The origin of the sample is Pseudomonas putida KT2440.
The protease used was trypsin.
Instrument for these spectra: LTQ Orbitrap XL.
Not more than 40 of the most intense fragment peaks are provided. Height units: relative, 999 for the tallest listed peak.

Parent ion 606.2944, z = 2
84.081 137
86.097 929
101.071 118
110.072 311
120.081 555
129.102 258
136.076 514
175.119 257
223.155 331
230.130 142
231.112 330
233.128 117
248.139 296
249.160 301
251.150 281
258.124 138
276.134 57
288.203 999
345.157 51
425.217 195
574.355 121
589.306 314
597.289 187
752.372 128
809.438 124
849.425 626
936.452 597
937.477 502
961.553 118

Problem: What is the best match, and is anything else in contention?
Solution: QFSPYWDLR
Reliability: 0.99

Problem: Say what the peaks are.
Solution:
| m/z | ion |
|---|---|
| 86.097 | immonium L/I |
| 101.071 | a1 |
| 120.081 | immonium F |
| 136.076 | immonium Y |
| 175.119 | y1 |
| 248.139 | a2 |
| 258.124 | b2-18 |
| 276.134 | b2 |
| 288.203 | y2 |
| 345.157 | b3-18 |
| 425.217 | y6^2 |
| 589.306 | y4 |
| 597.289 | parent-18^2 |
| 752.372 | y5 |
| 849.425 | y6 |
| 936.452 | y7 |

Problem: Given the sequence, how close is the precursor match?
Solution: Calculated m/z 606.2958 implies an error of -2.4 ppm.